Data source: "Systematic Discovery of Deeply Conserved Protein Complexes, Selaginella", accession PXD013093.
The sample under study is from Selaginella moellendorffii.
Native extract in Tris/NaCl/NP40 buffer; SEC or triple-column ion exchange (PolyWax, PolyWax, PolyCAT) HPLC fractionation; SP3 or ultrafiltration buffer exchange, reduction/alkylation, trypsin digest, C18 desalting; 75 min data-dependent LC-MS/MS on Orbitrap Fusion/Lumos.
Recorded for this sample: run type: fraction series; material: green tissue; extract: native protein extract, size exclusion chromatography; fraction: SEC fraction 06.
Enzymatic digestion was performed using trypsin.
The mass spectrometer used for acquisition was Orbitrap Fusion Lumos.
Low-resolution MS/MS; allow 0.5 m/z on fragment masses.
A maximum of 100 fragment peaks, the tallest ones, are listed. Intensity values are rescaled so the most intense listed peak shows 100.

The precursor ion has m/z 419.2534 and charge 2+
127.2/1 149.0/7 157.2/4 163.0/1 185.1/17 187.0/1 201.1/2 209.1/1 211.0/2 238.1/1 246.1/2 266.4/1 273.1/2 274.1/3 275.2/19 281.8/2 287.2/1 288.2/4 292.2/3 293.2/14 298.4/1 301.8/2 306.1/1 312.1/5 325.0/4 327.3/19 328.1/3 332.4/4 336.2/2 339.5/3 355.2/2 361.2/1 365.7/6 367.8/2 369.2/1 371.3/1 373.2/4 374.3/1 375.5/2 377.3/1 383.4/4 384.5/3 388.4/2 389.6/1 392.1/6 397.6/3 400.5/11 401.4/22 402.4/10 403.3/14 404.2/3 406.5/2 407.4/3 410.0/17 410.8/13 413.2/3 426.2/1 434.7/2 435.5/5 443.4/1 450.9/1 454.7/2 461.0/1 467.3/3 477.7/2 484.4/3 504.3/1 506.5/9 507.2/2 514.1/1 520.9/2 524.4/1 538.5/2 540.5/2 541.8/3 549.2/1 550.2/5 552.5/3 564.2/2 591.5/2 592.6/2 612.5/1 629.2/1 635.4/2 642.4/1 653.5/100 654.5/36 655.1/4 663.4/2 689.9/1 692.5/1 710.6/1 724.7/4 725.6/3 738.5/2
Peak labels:
  288.2 y2 +LR
  435.5 y3 +F
  506.5 y4 +A
  653.5 y5 +F
  327.3 y5++
  185.1 b2 +LA
  332.4 b3 +F
  403.3 b4 +A
  663.4 b6 +FL
  404.2 b4 isotope
  654.5 y5 isotope
Match: LAFAFLR (prob. 0.99)
PTMs: none | Calculated monoisotopic mass: 836.4909 Da | Bond coverage: 5 of 6 | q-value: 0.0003 | Neutral mass: 836.492 Da